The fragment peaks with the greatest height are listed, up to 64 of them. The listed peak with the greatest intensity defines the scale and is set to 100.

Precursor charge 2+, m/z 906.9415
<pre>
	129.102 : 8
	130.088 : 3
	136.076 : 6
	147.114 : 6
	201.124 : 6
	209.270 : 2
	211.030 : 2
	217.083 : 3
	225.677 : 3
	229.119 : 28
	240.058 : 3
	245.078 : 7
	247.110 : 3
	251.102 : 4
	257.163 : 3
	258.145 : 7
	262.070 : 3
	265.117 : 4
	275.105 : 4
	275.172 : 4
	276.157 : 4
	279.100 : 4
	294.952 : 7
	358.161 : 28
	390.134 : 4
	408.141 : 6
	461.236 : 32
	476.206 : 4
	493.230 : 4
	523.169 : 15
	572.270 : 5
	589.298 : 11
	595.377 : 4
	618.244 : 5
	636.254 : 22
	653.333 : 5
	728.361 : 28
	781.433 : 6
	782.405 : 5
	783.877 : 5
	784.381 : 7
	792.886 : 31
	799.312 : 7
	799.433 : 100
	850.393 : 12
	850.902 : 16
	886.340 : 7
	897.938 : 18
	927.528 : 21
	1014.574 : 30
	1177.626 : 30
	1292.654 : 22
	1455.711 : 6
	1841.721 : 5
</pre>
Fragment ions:
| m/z | ion |
|---|---|
| 147.114 | y1 |
| 275.172 | y2 |
| 461.236 | y4 |
| 589.298 | y5 |
| 799.433 | y7 |
| 927.528 | y8 |
| 1014.574 | y9 |
| 1177.626 | y10 |
| 1292.654 | y11 |
| 1455.711 | y12 |
| 728.361 | y12²⁺ |
| 792.886 | y13²⁺ |
| 850.393 | y14²⁺ |
| 229.119 | b2 |
| 358.161 | b3 |
| 636.254 | b5 |
| 799.312 | b6 |
| 886.340 | b7 |
| 129.102 | y1-H2O |
| 130.088 | y1-NH3 |
| 257.163 | y2-H2O |
| 258.145 | y2-NH3 |
| 572.270 | y5-NH3 |
| 782.405 | y7-NH3 |
| 783.877 | y13-H2O²⁺ |
| 618.244 | b5-H2O |
| 201.124 | a2 |
| 897.938 | precursor-H2O²⁺ |
| 217.083 | internal DE-CO |
| 245.078 | internal DE |
| 251.102 | internal YS |
| 279.100 | internal YD |
| 390.134 | internal DEY-H2O |
| 408.141 | internal DEY |
| 523.169 | internal DEYD |
| 136.076 | imm Y |
| 784.381 | y13-H2O²⁺ M+1 |
Hits:
1. IDEYDYSKPIQGQ[Deamidated]QK | fairly high, 85%
2. IDEYDYSKPIQGQQ[Deamidated]K | very low, 15%
Modified residues: deamidation on Q13
Monoisotopic mass: 1811.8578 Da
Precursor error: +5.9 ppm
Intensity explained: 87%
Cleavages seen: 12 of 14
Taxon: Homo sapiens
Neutral mass: 1811.868 Da
Stretches of unproven order: P9-I10, G12-Q13

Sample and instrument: Taxon: Homo sapiens. Protein cleavage by trypsin. The peptide ions were fragmented by HCD.